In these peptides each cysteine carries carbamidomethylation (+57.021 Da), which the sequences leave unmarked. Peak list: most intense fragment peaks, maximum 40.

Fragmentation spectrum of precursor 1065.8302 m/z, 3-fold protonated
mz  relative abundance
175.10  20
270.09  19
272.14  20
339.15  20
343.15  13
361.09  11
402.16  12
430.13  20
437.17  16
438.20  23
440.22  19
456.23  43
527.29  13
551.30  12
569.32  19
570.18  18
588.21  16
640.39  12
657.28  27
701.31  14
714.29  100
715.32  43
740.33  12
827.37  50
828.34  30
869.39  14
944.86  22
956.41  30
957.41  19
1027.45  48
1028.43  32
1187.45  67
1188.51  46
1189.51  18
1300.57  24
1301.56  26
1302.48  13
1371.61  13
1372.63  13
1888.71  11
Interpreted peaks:
175.10: y1
437.17: y3
657.28: y5
714.29: y6
827.37: y7
956.41: y8
1027.45: y9
1187.45: y10
1300.57: y11
1371.61: y12
944.86: y17^2
272.14: b3
456.23: b5
569.32: b6
640.39: b7
438.20: b5-H2O
551.30: b6-H2O
869.39: b9 or b18^2
715.32: y6 13C
828.34: y7 13C
957.41: y8 13C
1028.43: y9 13C
1188.51: y10 13C
1372.63: y12 13C
Suggested sequence: EAALAIANDPAGITPGDCSALCAEIGGYFDR
Confidence: 99%
Runners-up: none
Explained intensity: 74%
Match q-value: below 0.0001
Protein match: Phycocyanin, beta subunit (Tery_5049, Q10UW7)

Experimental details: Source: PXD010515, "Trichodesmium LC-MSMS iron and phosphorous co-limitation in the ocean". The sample was sourced from Trichodesmium erythraeum IMS101. Experimental condition: strain: IMS101. Cleavage enzyme: trypsin. The spectra were recorded on Orbitrap Fusion. Fragment masses are of low resolution, good to about 0.5 m/z.